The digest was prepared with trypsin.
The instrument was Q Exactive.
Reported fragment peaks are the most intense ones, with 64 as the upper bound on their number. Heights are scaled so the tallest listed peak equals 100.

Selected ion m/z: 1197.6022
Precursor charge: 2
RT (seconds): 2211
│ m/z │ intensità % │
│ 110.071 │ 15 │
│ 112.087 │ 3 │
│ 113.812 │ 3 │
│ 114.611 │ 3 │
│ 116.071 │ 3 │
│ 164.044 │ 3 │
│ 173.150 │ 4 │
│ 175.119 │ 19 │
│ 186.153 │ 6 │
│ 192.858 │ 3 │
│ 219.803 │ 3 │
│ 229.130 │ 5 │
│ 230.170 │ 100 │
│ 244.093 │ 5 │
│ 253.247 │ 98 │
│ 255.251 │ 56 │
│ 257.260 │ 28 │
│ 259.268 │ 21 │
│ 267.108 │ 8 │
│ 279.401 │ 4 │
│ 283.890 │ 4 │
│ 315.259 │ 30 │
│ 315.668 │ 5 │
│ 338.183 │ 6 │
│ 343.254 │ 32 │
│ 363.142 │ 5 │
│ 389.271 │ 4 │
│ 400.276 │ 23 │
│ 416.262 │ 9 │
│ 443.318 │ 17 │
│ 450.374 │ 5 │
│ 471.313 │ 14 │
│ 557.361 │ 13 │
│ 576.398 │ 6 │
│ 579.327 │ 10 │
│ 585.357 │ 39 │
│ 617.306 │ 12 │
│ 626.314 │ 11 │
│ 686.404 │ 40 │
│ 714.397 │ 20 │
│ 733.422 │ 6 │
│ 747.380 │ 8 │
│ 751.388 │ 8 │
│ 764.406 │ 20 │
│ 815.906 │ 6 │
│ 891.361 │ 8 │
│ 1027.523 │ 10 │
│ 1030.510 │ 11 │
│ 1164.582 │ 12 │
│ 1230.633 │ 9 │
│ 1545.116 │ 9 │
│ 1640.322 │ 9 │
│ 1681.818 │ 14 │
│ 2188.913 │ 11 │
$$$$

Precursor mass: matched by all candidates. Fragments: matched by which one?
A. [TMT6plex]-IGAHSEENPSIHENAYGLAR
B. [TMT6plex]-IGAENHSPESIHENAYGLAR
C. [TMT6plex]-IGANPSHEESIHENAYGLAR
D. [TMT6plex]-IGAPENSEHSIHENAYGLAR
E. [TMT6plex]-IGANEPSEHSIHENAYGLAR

The answer is E.

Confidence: confident, 99%
Peak labels: y1 (175.119), y4 (416.262), y5 (579.327), y7 (764.406), y9 (1030.510), y11 (1230.633), b1 (343.254), b2 (400.276), b3 (471.313), b4 (585.357), b5 (714.397), b8 (1027.523), b9 (1164.582), b10++ (626.314), b12++ (751.388), b13++ (815.906), y2-NH3 (229.130), y7-NH3 (747.380), b10-H2O++ (617.306), a1 (315.259), a3 (443.318), a4 (557.361), a5 (686.404), internal-NE (244.093), internal-EH (267.108), internal-HSI (338.183), H immonium (110.071), R-NH3 immonium (112.087), whole tag (230.170)